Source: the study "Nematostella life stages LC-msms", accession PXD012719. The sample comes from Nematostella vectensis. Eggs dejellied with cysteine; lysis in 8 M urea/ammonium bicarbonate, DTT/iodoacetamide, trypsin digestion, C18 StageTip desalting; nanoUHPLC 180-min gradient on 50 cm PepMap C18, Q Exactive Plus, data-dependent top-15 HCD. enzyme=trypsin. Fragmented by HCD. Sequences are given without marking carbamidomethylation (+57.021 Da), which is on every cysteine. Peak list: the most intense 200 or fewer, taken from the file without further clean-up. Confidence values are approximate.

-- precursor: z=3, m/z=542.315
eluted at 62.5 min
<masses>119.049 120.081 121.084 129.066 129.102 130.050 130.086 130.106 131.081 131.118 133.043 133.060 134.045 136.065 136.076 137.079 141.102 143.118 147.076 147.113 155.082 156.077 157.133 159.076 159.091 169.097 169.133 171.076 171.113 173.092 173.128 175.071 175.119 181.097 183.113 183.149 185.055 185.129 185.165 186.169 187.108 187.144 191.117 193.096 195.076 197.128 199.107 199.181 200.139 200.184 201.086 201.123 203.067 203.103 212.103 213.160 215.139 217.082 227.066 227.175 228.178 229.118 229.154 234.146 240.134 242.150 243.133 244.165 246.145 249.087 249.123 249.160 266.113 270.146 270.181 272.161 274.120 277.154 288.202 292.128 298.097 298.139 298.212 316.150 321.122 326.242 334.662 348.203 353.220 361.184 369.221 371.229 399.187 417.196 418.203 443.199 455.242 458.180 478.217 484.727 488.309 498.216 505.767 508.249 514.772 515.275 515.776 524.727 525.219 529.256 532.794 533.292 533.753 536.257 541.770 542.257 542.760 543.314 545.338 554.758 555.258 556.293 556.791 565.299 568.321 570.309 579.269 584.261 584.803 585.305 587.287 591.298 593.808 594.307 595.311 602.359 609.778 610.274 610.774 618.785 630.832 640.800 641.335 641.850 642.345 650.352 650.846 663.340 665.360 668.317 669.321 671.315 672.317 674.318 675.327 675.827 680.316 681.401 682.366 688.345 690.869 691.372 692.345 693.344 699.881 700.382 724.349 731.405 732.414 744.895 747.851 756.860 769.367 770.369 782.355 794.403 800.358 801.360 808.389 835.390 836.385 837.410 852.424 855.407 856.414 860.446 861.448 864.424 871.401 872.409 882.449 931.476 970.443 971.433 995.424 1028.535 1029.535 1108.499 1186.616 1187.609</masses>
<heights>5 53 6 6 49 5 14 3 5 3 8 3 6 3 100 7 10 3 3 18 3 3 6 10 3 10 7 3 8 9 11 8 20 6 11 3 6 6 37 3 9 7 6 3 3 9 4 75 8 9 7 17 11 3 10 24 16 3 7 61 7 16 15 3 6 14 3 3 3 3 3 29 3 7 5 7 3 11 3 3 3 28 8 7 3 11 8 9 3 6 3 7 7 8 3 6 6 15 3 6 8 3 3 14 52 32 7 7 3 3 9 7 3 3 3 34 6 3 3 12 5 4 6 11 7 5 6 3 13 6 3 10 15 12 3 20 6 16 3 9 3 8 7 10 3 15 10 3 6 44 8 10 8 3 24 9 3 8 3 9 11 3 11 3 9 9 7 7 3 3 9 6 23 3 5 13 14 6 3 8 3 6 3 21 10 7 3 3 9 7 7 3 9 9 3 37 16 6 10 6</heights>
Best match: LLVIGTPAEEGGGGKVK [0.99]
Modifications: none; Formula: C72H125N19O23; Matched intensity: 33%; Backbone bonds with an ion: 11 of 16; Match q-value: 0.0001; Organism: Nematostella vectensis; Observed mass: 1623.923 Da; Order taken from the database: G12-V16
Fragment assignments:
- 129.102: y1-H2O
- 130.086: y1-NH3
- 130.106: y1-H2O isotope
- 147.113: y1
- 199.181: a2
- 200.184: a2 isotope
- 227.175: b2
- 228.178: b2 isotope
- 229.154: y2-NH3
- 270.146: internal-TPA
- 270.181: internal-VIG
- 272.161: internal-IGT
- 298.139: internal-PAE
- 326.242: b3
- 371.229: internal-VIGT
- 399.187: internal-TPAE
- 505.767: y11-H2O++
- 514.772: y11++
- 515.275: y11++ isotope
- 515.776: y11++ 2nd isotope
- 545.338: y6
- 556.293: y12-H2O++
- 556.791: y12-NH3++
- 565.299: y12++
- 584.803: y13-H2O++
- 585.305: y13-H2O++ isotope
- 593.808: y13++
- 594.307: y13++ isotope
- 602.359: y7
- 641.335: y14-H2O++
- 650.352: y14++
- 690.869: y15-H2O++
- 691.372: y15-H2O++ isotope
- 699.881: y15++
- 700.382: y15++ isotope
- 731.405: y8
- 732.414: y8 isotope
- 860.446: y9
- 861.448: y9 isotope
- 931.476: y10
- 1028.535: y11
- 1029.535: y11 isotope
- 1186.616: y13